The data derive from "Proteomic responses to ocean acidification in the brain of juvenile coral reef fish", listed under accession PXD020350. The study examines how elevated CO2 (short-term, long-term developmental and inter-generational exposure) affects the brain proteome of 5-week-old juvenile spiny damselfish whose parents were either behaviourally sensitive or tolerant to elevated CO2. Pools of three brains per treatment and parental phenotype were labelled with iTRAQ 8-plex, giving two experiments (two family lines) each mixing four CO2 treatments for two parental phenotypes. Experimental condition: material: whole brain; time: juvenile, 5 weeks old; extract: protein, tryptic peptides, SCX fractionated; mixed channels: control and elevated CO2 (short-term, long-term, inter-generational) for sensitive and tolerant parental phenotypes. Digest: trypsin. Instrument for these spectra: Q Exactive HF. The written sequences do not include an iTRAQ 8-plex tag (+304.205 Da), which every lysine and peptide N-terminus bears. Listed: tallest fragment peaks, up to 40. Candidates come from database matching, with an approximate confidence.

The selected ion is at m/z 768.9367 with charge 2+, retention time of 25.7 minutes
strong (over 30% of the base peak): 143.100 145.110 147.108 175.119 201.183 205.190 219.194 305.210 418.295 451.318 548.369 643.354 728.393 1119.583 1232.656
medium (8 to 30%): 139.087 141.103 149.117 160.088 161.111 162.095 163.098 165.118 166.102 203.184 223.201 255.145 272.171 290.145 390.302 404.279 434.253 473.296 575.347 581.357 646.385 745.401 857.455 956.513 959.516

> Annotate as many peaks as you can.
- 175.12: y1+ +R
- 272.17: y2+ +P
- 643.35: y6+
- 857.46: y8+ +VD
- 956.51: y9+ +V
- 1119.58: y10+ +Y
- 418.30: b1+ +I
- 581.36: b2+ +Y
- 255.15: y2-NH3+
- 390.30: a1+
- 305.21: tag ion

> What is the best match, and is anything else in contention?
IYVVDVGTNPR (confident, 99%)

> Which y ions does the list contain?
y1, y2, y6, y8, y9 and y10.

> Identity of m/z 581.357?
Ion: b2+. m/z: 581.357. Corresponds to the first 2 residues (IY), charge 1+.